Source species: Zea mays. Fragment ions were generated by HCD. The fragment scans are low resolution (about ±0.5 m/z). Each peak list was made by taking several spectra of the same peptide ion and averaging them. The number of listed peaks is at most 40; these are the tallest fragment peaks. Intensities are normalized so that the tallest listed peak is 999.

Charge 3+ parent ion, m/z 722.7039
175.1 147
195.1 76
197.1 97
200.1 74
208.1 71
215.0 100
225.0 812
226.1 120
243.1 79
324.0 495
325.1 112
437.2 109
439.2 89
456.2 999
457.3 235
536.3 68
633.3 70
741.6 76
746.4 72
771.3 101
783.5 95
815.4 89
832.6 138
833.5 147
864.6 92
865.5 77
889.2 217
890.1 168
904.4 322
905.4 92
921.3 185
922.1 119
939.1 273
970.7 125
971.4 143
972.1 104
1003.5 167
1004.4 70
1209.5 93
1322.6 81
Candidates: {"SHVIVM(ox)GATN(deam)RPN(deam)SIDPALR": "90%"}
Modified residues: oxidation on M6, deamidation on N10 and deamidation on N13
Monoisotopic mass: 2165.0899 Da
Explained intensity: 54%
Cleavages seen: 8 of 19
Order not fixed by the main ion series: S1-H2, M6-N13, S14-D16, A18-L19
Peak labels: {"175.1": "y1", "197.1": "a2", "208.1": "b2-NH3", "225.0": "b2", "324.0": "b3", "437.2": "b4", "439.2": "y4-NH3", "456.2": "y4", "457.3": "y4 M+1", "536.3": "b5", "771.3": "y7", "904.4": "b17 2+", "971.4": "y18 2+"}